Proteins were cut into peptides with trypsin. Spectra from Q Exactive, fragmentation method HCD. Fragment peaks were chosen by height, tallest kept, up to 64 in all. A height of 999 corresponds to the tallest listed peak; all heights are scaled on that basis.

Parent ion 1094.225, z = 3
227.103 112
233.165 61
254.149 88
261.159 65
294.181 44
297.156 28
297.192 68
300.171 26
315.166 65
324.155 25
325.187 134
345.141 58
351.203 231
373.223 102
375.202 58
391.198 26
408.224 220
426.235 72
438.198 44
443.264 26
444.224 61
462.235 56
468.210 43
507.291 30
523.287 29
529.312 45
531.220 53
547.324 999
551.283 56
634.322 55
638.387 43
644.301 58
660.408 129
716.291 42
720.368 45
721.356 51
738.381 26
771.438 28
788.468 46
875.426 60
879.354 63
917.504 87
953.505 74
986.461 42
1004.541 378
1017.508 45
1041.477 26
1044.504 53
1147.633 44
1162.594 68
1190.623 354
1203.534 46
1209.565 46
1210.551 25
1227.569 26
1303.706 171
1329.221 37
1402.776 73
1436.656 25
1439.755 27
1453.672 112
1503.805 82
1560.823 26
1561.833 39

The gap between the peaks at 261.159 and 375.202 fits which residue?
The residue matching the gap of 114.043 is asparagine (N), residue mass 114.043.

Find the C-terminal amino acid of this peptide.
Lysine, i.e. K.

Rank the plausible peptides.
FLNSLYTM(+15.99)GPSPEPNITVLWSEQLPVGFK
Confidence in the match: 99%

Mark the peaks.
{"int PE": 227.103, "a2": 233.165, "int PVG": 254.149, "b2": 261.159, "y2": 294.181, "int LNS-H2O": 297.156, "int LW": 300.171, "int LNS": 315.166, "int PEP": 324.155, "int PNI": 325.187, "int SEQ": 345.141, "y3": 351.203, "b3": 375.202, "int PNIT": 426.235, "int PEPN": 438.198, "b4-H2O": 444.224, "b4": 462.235, "int WSEQ": 531.220, "y5": 547.324, "int PEPNI": 551.283, "int PNITVL": 638.387, "y6": 660.408, "b6-H2O": 720.368, "b6-NH3": 721.356, "b6": 738.381, "y7-NH3": 771.438, "y7": 788.468, "y8": 917.504, "b8": 986.461, "y9": 1004.541, "y10": 1190.623, "b11-H2O": 1209.565, "b11-NH3": 1210.551, "b11": 1227.569, "y11": 1303.706, "y12": 1402.776, "b13-NH3": 1436.656, "b13": 1453.672, "y13": 1503.805}

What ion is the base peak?
That's y5 at m/z 547.324, in other words the last 5 residues (PVGFK), charge 1+.